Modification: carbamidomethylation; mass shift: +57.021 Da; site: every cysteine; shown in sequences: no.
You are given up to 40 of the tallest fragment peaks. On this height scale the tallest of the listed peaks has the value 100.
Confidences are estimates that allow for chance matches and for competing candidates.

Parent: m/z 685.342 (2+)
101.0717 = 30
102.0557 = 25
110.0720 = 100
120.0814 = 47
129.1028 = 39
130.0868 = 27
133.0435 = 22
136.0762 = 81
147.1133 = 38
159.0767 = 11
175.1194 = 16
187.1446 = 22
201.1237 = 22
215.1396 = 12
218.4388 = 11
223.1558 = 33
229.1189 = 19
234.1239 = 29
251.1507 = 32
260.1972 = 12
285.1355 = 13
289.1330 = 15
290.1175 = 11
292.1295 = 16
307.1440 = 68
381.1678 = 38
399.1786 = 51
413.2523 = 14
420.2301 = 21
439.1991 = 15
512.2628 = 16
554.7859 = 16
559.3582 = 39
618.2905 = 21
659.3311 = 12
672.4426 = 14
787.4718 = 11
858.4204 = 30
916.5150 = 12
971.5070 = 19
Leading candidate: NFHIFYQICK
Confidence: 99%
Other candidates: none
Modified residues: only the fixed ones; Monoisotopic mass: 1368.6649 Da; Share of listed intensity explained: 76%; Cleavages seen: 7 of 9; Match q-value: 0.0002; Source protein: Unconventional myosin-XIX (MYO19, Q96H55); Species: Homo sapiens
Ion assignments: 110.0720 imm H | 136.0762 imm Y | 307.1440 y2 | 399.1786 b3 | 120.0814 imm F | 129.1028 y1-H2O | 147.1133 y1 | 381.1678 b3-H2O | 223.1558 int(HI-CO) | 251.1507 int(HI) | 858.4204 y6 | 101.0717 imm Q | 234.1239 a2 | 130.0868 y1-NH3 | 133.0435 imm C(cam) | 420.2301 y3 | 971.5070 y7 | 554.7859 y8 2+ | 292.1295 int(YQ) | 512.2628 b4 | 439.1991 int(FYQ) | 289.1330 y2-H2O | 285.1355 int(FH) | 659.3311 b5 | 290.1175 y2-NH3

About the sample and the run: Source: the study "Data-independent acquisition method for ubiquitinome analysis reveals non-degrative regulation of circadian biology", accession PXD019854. Origin (species): Homo sapiens. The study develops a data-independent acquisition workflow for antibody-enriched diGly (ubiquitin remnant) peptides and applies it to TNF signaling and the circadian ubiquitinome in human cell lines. Sample details: strain: U2OS; material: cells; treatment: MG132 (proteasome inhibitor); dose: 10 µM; time: 4 h; medium: DMEM with 10% fetal bovine serum; extract: diGly (K-ε-GG) antibody enrichment; fraction: pool P1. Digested with trypsin. Fragmentation by HCD; spectra measured on Q Exactive.